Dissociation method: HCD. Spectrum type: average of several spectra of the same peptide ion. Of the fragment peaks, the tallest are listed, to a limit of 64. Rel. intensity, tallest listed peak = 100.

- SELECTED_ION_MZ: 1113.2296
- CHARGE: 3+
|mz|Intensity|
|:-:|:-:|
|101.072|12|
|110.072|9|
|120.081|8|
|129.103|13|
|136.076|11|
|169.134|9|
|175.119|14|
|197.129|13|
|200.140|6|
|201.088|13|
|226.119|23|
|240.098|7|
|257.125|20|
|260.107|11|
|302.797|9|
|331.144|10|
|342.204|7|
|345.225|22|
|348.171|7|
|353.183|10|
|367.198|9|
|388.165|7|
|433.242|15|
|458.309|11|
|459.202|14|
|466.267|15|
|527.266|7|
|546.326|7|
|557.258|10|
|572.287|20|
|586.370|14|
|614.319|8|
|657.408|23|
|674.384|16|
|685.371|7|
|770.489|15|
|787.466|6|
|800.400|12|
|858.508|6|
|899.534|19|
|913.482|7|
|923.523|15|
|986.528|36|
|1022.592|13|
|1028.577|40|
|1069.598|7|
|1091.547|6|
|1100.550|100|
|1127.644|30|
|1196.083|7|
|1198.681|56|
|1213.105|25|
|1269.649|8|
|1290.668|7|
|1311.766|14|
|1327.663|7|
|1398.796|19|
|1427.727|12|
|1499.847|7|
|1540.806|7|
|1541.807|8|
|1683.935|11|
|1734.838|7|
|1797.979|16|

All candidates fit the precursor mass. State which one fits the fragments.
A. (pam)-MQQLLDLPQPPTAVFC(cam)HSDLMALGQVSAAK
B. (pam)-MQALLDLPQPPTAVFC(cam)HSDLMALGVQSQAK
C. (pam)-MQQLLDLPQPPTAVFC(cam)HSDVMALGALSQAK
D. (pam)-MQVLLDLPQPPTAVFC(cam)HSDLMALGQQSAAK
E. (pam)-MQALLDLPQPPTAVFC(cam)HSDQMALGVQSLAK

Option C: (pam)-MQQLLDLPQPPTAVFC(cam)HSDVMALGALSQAK.

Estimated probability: 0.99
Peak labels: 1100.550: y21++, 1213.105: y23++, 572.287: b4, 674.384: y7, 433.242: y4, 466.267: PPTAV internal, 459.202: b3, 129.103: y1-H2O, 101.072: imm. Q, 800.400: b6, 1427.727: y14, 331.144: b2, 367.198: PPTA internal, 110.072: imm. H, 1269.649: y24++, 120.081: imm. F, 342.204: LLD internal, 1734.838: y16, 913.482: b7, 685.371: b5, 1290.668: y13, 546.326: y5, 787.466: y8, 1091.547: y21-H2O++, 858.508: y9, 200.140: y2-H2O